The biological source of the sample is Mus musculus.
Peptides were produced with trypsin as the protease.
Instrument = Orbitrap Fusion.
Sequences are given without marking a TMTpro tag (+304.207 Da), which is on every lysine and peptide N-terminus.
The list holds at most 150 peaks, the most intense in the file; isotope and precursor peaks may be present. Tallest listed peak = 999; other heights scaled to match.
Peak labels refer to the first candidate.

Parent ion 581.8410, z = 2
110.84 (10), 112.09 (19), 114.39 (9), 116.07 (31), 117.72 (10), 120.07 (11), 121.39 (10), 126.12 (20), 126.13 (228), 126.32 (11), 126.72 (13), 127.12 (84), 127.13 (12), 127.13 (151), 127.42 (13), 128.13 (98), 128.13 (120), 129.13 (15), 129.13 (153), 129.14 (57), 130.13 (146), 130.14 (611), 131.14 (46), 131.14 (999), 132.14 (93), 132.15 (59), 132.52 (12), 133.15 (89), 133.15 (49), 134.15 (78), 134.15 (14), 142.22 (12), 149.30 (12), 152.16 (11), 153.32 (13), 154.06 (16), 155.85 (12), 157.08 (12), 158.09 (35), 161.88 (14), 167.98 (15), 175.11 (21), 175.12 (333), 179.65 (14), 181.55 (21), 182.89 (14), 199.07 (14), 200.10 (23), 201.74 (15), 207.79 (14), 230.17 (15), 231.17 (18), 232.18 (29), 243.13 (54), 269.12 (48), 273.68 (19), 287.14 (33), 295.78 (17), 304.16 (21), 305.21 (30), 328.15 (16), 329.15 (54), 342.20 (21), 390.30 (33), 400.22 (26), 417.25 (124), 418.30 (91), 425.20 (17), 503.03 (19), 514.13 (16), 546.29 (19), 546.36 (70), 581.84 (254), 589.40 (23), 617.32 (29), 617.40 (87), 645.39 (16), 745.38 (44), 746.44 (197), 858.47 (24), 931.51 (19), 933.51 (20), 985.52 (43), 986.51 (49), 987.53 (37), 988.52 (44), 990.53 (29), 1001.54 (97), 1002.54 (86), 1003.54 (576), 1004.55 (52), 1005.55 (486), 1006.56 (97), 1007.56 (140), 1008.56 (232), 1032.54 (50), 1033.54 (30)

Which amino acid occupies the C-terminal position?
Arginine, i.e. R.

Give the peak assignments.
131.14 reporter ion; 130.14 reporter ion; 175.12 y1; 581.84 precursor^2; 126.13 reporter ion; 746.44 b4; 129.13 reporter ion; 127.13 reporter ion; 130.13 reporter ion; 417.25 y3; 128.13 reporter ion; 128.13 reporter ion; 132.14 reporter ion; 418.30 b1; 133.15 reporter ion; 617.40 b3; 127.12 reporter ion; 134.15 reporter ion; 546.36 b2; 132.15 reporter ion; 129.14 reporter ion; 329.15 internal QAE; 133.15 reporter ion; 131.14 reporter ion; 745.38 y6; 158.09 y1-NH3; 390.30 a1; 287.14 y2-NH3; 305.21 cleaved tag; 617.32 y5; 400.22 y3-NH3; 589.40 a3; 304.16 y2; 126.12 reporter ion; 546.29 y4; 112.09 immonium R-NH3; 129.13 reporter ion; 134.15 reporter ion; 127.13 reporter ion

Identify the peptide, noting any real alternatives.
LQAELER (0.95)

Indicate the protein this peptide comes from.
Arachidonate 12-lipoxygenase, 12R-type (Alox12b, O70582), residues 304 to 310 (other genes whose proteins hold it: 3).

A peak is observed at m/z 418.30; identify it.
m/z: 418.30 | Ion: b1 | Description: the first residue (L), charge 1+

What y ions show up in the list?
y1, y2, y3, y4, y5 and y6.